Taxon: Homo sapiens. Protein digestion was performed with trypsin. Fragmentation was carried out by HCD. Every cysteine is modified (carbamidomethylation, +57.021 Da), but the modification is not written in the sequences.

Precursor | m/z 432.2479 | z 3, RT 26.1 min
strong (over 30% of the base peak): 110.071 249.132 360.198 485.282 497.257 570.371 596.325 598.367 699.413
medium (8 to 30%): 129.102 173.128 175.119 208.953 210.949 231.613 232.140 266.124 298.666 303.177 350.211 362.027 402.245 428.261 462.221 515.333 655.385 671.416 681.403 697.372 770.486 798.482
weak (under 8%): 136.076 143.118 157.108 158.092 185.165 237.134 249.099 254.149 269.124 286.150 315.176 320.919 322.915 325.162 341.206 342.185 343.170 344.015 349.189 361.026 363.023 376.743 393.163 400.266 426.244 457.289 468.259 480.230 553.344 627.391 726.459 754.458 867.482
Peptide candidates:
1. RSALGITVHQGR (confidence 99%)
Modified residues: none
Theoretical neutral mass: 1293.7266 Da
Cleavages seen: 9 of 11
Protein: Kelch-like ECH-associated protein 1 (KEAP1, Q14145)
Labelled peaks: 497.257: y4, 485.282: b5, 249.132: y4(2+), 360.198: y3, 598.367: b6, 596.325: y5, 570.371: a6, 110.071: Imm-H, 699.413: b7, 681.403: b7-H2O, 697.372: y6, 175.119: y1, 770.486: a8, 232.140: y2, 798.482: b8, 428.261: b4, 298.666: y5(2+), 671.416: a7, 350.211: b7(2+), 266.124: int HQ, 342.185: y3-H2O, 343.170: y3-NH3, 158.092: b3(2+), 315.176: b3, 468.259: b5-NH3, 457.289: a5, 426.244: precursor-H2O(3+), 237.134: int VH, 341.206: b7-H2O(2+), 400.266: a4, 480.230: y4-NH3, 157.108: y1-H2O, 349.189: y6(2+), 867.482: y8